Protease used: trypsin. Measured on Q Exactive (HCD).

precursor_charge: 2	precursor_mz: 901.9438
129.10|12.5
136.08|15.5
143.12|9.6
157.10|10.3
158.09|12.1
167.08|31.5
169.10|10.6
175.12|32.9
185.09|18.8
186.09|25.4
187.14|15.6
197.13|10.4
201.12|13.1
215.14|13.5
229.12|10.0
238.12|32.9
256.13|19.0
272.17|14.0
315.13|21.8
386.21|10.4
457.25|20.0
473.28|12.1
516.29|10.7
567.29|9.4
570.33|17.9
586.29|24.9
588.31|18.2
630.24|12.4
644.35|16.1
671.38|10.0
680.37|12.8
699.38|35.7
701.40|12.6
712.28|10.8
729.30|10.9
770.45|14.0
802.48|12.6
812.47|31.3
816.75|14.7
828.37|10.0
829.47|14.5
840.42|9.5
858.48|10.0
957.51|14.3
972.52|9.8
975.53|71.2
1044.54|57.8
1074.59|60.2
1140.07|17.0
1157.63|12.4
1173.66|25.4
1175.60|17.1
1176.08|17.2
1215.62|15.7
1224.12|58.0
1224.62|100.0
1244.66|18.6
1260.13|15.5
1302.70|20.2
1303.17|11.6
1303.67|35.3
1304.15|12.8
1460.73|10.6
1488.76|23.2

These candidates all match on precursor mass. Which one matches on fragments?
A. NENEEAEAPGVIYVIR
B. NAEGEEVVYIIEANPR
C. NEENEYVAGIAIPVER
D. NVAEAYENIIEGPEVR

Candidate B.

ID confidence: 0.90
Ion assignments:
136.08	Imm-Y
158.09	a2
175.12	y1
186.09	b2
272.17	y2
315.13	b3
386.21	y3
457.25	y4
586.29	y5
630.24	b6
699.38	y6
712.28	b7-NH3
729.30	b7
812.47	y7
828.37	b8
957.51	y8-H2O
975.53	y8
1074.59	y9
1173.66	y10
1302.70	y11
1488.76	y13